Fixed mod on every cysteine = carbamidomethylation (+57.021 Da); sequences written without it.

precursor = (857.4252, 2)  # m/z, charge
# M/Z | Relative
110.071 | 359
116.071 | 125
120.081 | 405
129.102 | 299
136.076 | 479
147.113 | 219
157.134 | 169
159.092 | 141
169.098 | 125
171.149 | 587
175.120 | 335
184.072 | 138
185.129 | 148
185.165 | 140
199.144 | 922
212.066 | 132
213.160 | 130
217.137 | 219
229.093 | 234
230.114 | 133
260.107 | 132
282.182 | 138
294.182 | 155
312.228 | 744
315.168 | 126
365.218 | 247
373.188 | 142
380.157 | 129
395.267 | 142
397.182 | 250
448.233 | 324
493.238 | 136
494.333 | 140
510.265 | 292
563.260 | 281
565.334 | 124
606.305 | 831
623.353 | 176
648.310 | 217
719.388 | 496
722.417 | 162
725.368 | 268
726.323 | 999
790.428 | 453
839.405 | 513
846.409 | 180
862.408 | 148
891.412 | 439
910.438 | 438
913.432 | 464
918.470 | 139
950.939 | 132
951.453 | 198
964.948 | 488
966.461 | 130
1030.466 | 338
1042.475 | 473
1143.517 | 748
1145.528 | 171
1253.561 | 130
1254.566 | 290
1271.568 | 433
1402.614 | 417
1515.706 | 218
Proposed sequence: VVLMQTEGMCSIAFK
Probability correct: 0.99
Calculated mass: 1712.8300 Da | Precursor mass error: +3.4 ppm | Intensity explained: 40% | Bond coverage: 11 of 14 | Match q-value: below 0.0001 | Residues whose order the peaks leave open: G8-M9, S11-I12
Identified fragments: y1 (147.113); y2 (294.182); y3 (365.218); y5 (565.334); y6 (725.368); y8 (913.432); y9 (1042.475); y10 (1143.517); y11 (1271.568); y12 (1402.614); y13 (1515.706); b2 (199.144); b3 (312.228); y1-H2O (129.102); y10-H2O 2+ (563.260); y11-H2O (1253.561); y11-NH3 (1254.566); a2 (171.149); LMQ internal (373.188); imm(F) (120.081)

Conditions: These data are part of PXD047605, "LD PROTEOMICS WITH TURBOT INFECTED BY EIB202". The sample under study is from Scophthalmus maximus. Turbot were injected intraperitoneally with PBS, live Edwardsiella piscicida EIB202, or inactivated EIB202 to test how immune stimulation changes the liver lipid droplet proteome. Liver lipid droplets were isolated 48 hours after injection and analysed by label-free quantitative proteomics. Experimental condition: material: liver lipid droplets; time: 48 hours post-injection; treatment: PBS injection (control). Proteins were cut into peptides with trypsin. Instrument and fragmentation method: Q Exactive HF, HCD.